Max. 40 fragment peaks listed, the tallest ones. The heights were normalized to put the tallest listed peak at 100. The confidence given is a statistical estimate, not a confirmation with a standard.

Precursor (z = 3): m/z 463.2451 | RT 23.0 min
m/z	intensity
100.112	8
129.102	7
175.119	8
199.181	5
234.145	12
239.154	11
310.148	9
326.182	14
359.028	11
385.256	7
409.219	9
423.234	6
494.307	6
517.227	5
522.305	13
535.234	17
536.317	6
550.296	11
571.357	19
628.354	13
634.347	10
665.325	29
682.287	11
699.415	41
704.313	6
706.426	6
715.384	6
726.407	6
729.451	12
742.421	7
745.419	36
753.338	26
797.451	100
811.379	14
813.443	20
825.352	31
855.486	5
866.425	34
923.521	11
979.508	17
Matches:
#1 VATHILAFEGDSK (99%)
Molecular formula: C62H98N16O20 | Monoisotopic mass: 1386.7143 Da | Intensity explained: 27% | Source protein: ABC transporter domain-containing protein (CHLRE_07g335400v5, A8JCJ9) | Location: 600-612 | Protein's organism: Chlamydomonas reinhardtii | Precursor neutral mass: 1386.713 Da | Stretches of unproven order: V1-H4, E9-D11, S12-K13
Annotation: 129.102 [y1-H2O]; 234.145 [y2]; 310.148 [internal ATH]; 409.219 [b4]; 423.234 [internal ATHI]; 494.307 [a5]; 517.227 [y5-H2O]; 522.305 [b5]; 535.234 [y5]; 706.426 [b7]; 753.338 [y7]; 866.425 [y8]; 979.508 [y9]

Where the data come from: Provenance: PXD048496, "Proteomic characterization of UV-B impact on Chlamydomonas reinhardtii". The biological source of the sample is Chlamydomonas reinhardtii. The study examines how UV-B exposure changes the proteome of the green alga Chlamydomonas reinhardtii, with attention to photoprotection and light-harvesting complex proteins. Cells were exposed to UV-B or kept under a UV-B-blocking filter, both under dim white light, for 16 h, in three biological replicates each. Sample conditions: material: cells, membrane-enriched pellet; treatment: UV-B; time: 16 h; medium: High Salt Medium. The digest was prepared with trypsin. Acquisition instrument: Q Exactive HF.